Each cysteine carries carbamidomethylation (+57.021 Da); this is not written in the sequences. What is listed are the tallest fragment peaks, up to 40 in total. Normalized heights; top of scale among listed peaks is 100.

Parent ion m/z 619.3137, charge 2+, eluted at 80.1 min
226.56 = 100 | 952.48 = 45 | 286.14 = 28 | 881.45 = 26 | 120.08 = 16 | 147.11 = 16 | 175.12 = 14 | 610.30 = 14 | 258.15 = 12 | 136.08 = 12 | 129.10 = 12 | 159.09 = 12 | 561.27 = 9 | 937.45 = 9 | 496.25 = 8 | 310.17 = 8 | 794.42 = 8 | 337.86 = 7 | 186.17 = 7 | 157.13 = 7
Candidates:
- DGIASALNWYK - 0.99
Modifications: none; Theoretical neutral mass: 1236.6139 Da; Precursor error: -0.8 ppm; Backbone bonds with an ion: 7 of 10; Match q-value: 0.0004; Protein: AB hydrolase-1 domain-containing protein (FOMPIDRAFT_1131812, S8F1X6); Observed mass: 1236.613 Da; Residues the ladder does not order: D1-I3, A6-L7
Assigned peaks:
129.10  y1-H2O
136.08  imm(Y)
147.11  y1
159.09  imm(W)
258.15  a3
286.14  b3
310.17  y2
496.25  y3
610.30  y4
794.42  y6
881.45  y7
952.48  y8

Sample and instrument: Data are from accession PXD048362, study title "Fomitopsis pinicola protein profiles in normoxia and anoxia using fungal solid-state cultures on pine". The material is from Fomitopsis pinicola. Protease used: trypsin. The measurements were made on Orbitrap Exploris 480.